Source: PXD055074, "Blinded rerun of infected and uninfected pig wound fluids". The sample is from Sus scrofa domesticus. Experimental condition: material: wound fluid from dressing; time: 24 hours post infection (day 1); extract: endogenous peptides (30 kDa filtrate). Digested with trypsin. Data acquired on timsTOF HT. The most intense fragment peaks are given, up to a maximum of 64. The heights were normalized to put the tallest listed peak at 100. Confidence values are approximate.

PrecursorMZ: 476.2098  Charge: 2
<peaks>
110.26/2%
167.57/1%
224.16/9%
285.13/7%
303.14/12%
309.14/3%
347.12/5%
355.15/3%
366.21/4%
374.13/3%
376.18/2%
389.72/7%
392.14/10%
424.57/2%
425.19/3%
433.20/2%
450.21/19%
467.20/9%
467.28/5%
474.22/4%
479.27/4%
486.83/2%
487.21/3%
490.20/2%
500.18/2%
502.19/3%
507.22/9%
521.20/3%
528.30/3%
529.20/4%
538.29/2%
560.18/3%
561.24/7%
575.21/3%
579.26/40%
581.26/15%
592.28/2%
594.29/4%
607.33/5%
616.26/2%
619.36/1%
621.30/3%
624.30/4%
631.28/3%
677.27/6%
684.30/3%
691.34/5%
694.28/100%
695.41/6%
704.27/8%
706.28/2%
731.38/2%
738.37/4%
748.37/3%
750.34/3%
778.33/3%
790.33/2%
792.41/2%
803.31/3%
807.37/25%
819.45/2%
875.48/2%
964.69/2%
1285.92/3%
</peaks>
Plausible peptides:
* GSLDEFFH, probability 0.99
Modifications: none
Chemical formula: C44H58N10O14
Precursor mass error: -8.8 ppm
Share of listed intensity explained: 51%
Observed mass: 950.405 Da
Residues whose order the peaks leave open: G1-S2, F7-H8
Ions assigned:
303.14 y2
450.21 y3
579.26 y4
694.28 y5
807.37 y6
561.24 y4-H2O
631.28 b6-H2O
778.33 b7-H2O
467.20 precursor-H2O(2+)